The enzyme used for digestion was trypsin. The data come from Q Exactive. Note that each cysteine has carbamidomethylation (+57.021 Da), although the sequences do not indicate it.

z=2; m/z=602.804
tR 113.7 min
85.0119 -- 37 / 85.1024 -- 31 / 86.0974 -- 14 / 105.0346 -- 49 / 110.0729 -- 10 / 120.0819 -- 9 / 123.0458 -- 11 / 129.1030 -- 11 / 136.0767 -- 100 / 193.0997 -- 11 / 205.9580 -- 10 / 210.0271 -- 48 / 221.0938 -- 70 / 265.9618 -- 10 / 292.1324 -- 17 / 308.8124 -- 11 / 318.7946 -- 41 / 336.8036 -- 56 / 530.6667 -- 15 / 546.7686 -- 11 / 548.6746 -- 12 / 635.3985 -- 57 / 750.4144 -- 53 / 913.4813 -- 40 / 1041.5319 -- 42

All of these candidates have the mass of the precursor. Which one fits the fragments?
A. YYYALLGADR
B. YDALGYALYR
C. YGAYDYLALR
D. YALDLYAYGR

C. Matching b and y ions: 1 for A, 1 for B, 6 for C and 1 for D.

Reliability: 99%
Explained peaks: 136.0767 -> Y immonium; 221.0938 -> b2; 635.3985 -> y5; 750.4144 -> y6; 1041.5319 -> y9; 913.4813 -> y7; 292.1324 -> b3; 86.0974 -> L/I immonium; 193.0997 -> a2